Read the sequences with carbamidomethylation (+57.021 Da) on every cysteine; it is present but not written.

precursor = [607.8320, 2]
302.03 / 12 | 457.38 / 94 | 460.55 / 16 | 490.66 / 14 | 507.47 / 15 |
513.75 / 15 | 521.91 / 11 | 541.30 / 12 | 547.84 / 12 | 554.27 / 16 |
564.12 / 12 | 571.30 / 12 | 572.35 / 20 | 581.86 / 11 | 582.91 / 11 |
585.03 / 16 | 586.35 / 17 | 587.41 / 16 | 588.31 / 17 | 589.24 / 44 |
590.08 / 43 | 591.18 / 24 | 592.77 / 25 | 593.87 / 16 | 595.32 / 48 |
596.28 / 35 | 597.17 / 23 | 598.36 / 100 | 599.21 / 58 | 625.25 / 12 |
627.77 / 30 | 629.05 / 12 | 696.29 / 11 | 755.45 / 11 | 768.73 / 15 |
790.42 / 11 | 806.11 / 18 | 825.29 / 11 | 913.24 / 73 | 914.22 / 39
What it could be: {"GMIPILAEGSAR": "90%"}
Theoretical neutral mass: 1213.6489 Da; Precursor mass error: +0.5 ppm; Explained intensity: 37%; Cleavages seen: 4 of 11; Neutral mass: 1213.649 Da
Annotated peaks:
913.24  y9
457.38  y9 2+
302.03  b3
625.25  b6
696.29  b7
825.29  b8
572.35  y6-H2O
598.36  precursor-H2O 2+
914.22  y9 isotope

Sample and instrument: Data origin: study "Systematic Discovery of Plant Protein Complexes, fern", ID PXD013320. The biological source of the sample is Ceratopteris richardii. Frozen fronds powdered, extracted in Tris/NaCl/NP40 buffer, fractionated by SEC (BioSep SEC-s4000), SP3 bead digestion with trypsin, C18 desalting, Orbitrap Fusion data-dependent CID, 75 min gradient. Conditions of this sample: run type: fraction series; material: frond extract; extract: native extract, size exclusion chromatography. The protein sample was treated with trypsin for digestion. Acquisition was done on Orbitrap Fusion. Fragments were measured at unit resolution, so match them within 0.5 m/z.